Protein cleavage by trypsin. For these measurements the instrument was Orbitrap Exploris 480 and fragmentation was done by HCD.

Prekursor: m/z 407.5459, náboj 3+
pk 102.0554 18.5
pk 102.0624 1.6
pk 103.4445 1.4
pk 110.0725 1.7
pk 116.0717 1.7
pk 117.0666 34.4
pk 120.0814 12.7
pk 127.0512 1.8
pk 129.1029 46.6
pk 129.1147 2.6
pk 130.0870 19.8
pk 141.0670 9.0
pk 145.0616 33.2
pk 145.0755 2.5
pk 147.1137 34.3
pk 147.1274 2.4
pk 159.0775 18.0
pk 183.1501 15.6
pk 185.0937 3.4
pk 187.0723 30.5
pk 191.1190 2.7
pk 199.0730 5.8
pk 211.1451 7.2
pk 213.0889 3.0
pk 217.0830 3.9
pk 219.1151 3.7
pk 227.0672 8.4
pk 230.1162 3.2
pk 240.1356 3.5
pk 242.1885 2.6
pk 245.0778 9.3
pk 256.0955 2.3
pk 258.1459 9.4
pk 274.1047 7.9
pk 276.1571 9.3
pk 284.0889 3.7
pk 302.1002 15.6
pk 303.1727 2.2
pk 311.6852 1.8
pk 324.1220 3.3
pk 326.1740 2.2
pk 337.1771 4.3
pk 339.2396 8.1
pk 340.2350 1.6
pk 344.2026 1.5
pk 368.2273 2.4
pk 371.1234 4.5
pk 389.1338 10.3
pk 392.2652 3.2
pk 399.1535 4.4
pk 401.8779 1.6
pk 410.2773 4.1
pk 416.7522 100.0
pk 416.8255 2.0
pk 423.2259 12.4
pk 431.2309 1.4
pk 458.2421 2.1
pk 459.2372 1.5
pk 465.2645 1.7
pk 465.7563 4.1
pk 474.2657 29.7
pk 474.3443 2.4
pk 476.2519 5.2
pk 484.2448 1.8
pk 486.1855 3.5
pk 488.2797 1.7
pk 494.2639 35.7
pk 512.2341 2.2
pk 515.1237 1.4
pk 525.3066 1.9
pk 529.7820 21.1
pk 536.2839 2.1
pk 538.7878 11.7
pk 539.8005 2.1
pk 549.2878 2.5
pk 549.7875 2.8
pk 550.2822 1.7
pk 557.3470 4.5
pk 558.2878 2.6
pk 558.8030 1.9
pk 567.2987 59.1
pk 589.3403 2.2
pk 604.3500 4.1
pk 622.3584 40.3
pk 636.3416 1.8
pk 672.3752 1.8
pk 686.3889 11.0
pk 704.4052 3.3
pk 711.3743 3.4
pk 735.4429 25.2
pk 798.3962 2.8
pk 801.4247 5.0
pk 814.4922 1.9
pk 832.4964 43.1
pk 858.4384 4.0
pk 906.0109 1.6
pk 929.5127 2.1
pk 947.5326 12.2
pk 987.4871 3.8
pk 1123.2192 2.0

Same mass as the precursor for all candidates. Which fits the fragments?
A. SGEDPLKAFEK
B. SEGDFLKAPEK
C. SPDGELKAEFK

A

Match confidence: 0.99
Fragment matches: 102.0554 is Imm-E, 117.0666 is a2, 120.0814 is Imm-F, 127.0512 is b2-H2O, 129.1029 is y1-H2O, 130.0870 is y1-NH3, 145.0616 is b2, 147.1137 is y1, 159.0775 is GE-CO internal, 183.1501 is PL-CO internal, 185.0937 is DP-CO internal, 187.0723 is GE internal, 191.1190 is AF-CO internal, 211.1451 is PL internal, 213.0889 is DP internal, 217.0830 is ED-CO internal, 219.1151 is AF internal, 227.0672 is ED-H2O internal, 242.1885 is LK internal, 245.0778 is ED internal, 256.0955 is b3-H2O, 258.1459 is y2-H2O, 274.1047 is b3, 276.1571 is y2, 284.0889 is GED-H2O internal, 302.1002 is GED internal, 303.1727 is y5-NH3²⁺, 311.6852 is y5²⁺, 326.1740 is DPL internal, 339.2396 is PLK internal, 368.2273 is y6²⁺, 371.1234 is b4-H2O, 389.1338 is b4, 399.1535 is GEDP internal, 410.2773 is PLKA internal, 416.7522 is y7²⁺, 423.2259 is y3, 465.2645 is y8-H2O²⁺, 465.7563 is y8-NH3²⁺, 474.2657 is y8²⁺, 476.2519 is y4-H2O, 486.1855 is b5, 494.2639 is y4, 529.7820 is y9-H2O²⁺, 538.7878 is y9²⁺, 557.3470 is PLKAF internal, 558.2878 is y10-H2O²⁺, 567.2987 is y10²⁺, 604.3500 is y5-H2O, 622.3584 is y5, 686.3889 is PLKAFE internal, 735.4429 is y6, 798.3962 is b8, 814.4922 is y7-H2O, 832.4964 is y7, 929.5127 is y8-H2O, 947.5326 is y8